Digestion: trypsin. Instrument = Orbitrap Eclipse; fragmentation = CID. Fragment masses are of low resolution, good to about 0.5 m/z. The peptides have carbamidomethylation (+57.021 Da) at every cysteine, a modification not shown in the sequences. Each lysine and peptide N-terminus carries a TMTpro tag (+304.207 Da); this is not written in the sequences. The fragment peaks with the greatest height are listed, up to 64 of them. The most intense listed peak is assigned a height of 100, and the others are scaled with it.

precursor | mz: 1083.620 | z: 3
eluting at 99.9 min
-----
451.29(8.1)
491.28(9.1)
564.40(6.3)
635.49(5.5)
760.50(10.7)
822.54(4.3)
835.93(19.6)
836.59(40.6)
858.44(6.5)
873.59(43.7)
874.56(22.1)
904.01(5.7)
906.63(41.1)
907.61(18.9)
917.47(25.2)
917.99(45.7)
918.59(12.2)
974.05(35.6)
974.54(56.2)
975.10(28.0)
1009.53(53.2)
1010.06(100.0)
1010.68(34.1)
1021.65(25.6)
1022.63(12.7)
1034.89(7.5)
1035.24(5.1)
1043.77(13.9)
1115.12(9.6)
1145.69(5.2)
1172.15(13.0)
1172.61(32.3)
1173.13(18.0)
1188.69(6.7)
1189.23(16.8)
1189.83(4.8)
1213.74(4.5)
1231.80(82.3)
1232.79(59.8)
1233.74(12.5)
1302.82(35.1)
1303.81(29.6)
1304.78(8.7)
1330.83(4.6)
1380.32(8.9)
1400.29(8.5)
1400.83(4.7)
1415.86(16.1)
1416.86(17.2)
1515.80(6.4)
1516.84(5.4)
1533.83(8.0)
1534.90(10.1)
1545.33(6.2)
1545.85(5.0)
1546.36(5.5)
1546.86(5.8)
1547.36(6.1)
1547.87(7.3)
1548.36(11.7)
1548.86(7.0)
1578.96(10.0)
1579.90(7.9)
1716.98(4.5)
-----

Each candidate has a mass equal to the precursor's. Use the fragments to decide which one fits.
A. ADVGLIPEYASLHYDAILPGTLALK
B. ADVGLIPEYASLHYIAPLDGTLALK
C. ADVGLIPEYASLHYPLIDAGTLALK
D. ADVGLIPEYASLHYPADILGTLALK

Answer: B, ADVGLIPEYASLHYIAPLDGTLALK.

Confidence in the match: 0.99
Ion assignments: 451.29 y1, 564.40 y2, 635.49 y3, 906.63 y6, 1021.65 y7, 1231.80 y9, 1302.82 y10, 1415.86 y11, 1578.96 y12, 858.44 y13^2, 1188.69 y19^2, 491.28 b2, 760.50 b5, 873.59 b6, 1533.83 b12, 835.93 b13^2, 917.47 b14^2, 974.05 b15^2, 1009.53 b16^2, 1172.61 b19^2, 1213.74 y9-H2O, 1515.80 b12-H2O, 874.56 b6+i, 907.61 y6+i, 1022.63 y7+i, 1232.79 y9+i, 1303.81 y10+i, 1416.86 y11+i, 1516.84 b12-H2O+i, 1579.90 y12+i